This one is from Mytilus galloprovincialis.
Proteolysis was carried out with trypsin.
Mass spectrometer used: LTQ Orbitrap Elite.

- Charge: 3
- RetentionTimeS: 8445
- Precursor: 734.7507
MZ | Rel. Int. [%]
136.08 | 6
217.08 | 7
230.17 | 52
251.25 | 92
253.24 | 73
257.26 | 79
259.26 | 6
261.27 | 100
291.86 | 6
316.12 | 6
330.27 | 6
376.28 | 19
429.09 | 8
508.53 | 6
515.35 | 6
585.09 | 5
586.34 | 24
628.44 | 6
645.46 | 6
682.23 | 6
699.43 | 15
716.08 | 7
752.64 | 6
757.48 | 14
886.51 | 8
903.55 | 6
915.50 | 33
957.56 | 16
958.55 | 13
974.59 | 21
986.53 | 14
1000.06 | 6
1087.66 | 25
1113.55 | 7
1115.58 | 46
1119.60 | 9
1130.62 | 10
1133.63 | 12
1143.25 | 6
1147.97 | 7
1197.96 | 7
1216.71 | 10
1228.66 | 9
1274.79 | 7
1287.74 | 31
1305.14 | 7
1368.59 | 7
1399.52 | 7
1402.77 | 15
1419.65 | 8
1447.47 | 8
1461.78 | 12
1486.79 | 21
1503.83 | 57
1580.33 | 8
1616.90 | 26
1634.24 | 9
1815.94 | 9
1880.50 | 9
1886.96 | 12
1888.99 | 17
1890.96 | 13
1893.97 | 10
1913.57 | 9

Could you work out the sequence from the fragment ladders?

For precursor m/z 734.7507 and charge 3+: neutral mass 2201.230 Da.

y ladder from the C-terminus, baseline water + proton = 19.018:
y1 376.28: +357.26 = K(+229.16)
y3 645.46: +269.18 = a gap that may be L/I + R (this step gives no order)
y5 903.55: +258.09 = possibly E + E
y6 974.59: +71.04 = A
y7 1087.66: +113.07 = L/I
y8 1216.71: +129.05 = E
y9 1287.74: +71.03 = A
y10 1402.77: +115.03 = D
y11 1503.83: +101.06 = T
y12 1616.90: +113.07 = L/I
Remainder from the last y ion to MH+: 585.34 = a stretch that the mass alone does not identify

b-ion ladder, read starting at the N-terminus, from a single proton (1.007):
b? 586.34: +585.33 = a stretch that the mass alone does not identify
b? 699.43: +113.09 = L/I
b? 915.50: +216.07 = a gap that may be D + T, or E + S (this step gives no order)
b? 986.53: +71.03 = A
b? 1115.58: +129.05 = E
b? 1228.66: +113.08 = L/I

Together the steps give <gap 585.33>LTDAELA<gap 258.09><gap 269.18>K(tmt), with each open stretch written as its mass. Any L could be I.

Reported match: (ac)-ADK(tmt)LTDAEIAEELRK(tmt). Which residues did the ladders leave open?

Gap 585.33 -> (ac)-ADK(tmt) (585.333)
Gap 258.09 -> EE (258.085)
Gap 269.18 -> LR (269.185)
Its calculated mass is 2201.231 Da, and the precursor gives 2201.230.

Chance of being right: 99%
What each peak is:
- whole tag, 230.17
- internal-DAE, 316.12
- y1, 376.28
- y2-NH3, 515.35
- b3, 586.34
- y3-NH3, 628.44
- y3, 645.46
- b4, 699.43
- y4-NH3, 757.48
- y5-NH3, 886.51
- y5, 903.55
- b6, 915.50
- y6-NH3, 957.56
- a7, 958.55
- y6, 974.59
- b7, 986.53
- y7, 1087.66
- b8, 1115.58
- y8, 1216.71
- b9, 1228.66
- y9, 1287.74
- y10, 1402.77
- y11-NH3, 1486.79
- y11, 1503.83
- y12, 1616.90